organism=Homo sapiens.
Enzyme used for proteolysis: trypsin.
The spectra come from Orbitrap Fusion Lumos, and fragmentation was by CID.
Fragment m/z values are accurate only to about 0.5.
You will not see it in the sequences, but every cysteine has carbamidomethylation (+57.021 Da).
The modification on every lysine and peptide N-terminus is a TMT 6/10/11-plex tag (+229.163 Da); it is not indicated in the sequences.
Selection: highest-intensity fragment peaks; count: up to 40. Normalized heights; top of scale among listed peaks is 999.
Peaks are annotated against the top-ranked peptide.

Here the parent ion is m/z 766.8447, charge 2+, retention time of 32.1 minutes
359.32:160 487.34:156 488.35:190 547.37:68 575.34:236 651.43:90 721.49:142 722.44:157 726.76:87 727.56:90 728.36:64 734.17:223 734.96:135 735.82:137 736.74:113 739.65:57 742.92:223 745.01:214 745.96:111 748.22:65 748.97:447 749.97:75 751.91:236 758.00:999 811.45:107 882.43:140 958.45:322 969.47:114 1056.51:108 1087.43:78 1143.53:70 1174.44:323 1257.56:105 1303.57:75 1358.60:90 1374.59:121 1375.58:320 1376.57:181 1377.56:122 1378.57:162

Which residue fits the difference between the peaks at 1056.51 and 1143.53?
The spacing comes out at 87.02. That corresponds to serine (S), residue mass 87.03.

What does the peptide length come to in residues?
A total of 11 residues.

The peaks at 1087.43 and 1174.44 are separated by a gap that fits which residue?
A difference of 87.01 is observed; it matches serine (S), residue mass 87.03.

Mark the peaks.
- y6, 651.43
- y7, 811.45
- y8, 958.45
- y9, 1087.43
- y10, 1174.44
- b1, 359.32
- b3, 575.34
- b4, 722.44
- b5, 882.43
- b6, 969.47
- b7, 1056.51
- b8, 1143.53
- b9, 1257.56
- b10, 1358.60
- p-H2O 2+, 758.00

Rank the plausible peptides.
ESEFCSSSNTR (99%)